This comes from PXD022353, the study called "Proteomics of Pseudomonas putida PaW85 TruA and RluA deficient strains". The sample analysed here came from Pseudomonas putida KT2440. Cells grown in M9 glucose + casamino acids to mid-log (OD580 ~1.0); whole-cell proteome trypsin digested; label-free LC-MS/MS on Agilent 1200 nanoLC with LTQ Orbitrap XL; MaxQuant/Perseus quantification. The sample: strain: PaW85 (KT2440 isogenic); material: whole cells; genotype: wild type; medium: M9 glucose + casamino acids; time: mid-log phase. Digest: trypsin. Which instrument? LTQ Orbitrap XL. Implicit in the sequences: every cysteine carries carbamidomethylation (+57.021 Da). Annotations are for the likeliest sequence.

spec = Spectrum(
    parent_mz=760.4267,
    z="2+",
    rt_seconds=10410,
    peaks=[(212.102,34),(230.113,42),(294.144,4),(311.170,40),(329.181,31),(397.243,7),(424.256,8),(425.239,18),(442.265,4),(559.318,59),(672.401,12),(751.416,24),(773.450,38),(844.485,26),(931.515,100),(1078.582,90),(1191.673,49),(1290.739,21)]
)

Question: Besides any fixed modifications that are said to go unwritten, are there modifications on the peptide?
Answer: No.

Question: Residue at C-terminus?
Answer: The residue is arginine (R).

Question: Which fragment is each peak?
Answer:
931.515 → y9
1078.582 → y10
559.318 → y5
1191.673 → y11
230.113 → b2
311.170 → b3-H2O
773.450 → y7
212.102 → b2-H2O
329.181 → b3
844.485 → y8
751.416 → precursor-H2O 2+
1290.739 → y12
425.239 → b4-NH3
672.401 → y6
424.256 → b4-H2O
442.265 → b4

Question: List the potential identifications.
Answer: QTVLFSATLPSSIR - 99%